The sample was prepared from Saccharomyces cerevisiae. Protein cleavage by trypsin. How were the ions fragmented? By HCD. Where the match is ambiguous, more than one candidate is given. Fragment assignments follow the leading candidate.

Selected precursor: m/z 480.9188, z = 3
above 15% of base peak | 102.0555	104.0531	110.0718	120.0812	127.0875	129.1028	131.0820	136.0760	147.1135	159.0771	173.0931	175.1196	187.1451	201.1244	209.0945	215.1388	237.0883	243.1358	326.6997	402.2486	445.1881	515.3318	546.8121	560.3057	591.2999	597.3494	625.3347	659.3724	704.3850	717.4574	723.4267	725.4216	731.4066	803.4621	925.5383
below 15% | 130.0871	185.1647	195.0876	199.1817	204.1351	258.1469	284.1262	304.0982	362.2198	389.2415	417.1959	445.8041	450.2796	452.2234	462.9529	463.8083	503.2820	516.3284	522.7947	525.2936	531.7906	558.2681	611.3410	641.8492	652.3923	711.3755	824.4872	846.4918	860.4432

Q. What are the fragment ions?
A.
- 175.12: y1
- 450.28: y3
- 597.35: y4
- 725.42: y5
- 824.49: y6
- 925.54: y7
- 531.79: y8++
- 560.31: y9++
- 641.85: y10++
- 159.08: b2
- 522.79: y8-H2O++
- 131.08: a2
- 110.07: imm H
- 120.08: imm F
- 136.08: imm Y

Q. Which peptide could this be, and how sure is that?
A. {"SAYGHTVQFFKR": 0.99}
Apparently also in the isolation window: SAVLSDEIK, charge 2, m/z 481.27; its peaks: y1 147.11, b3 258.15, y3 389.24, y5 591.30, y6 704.39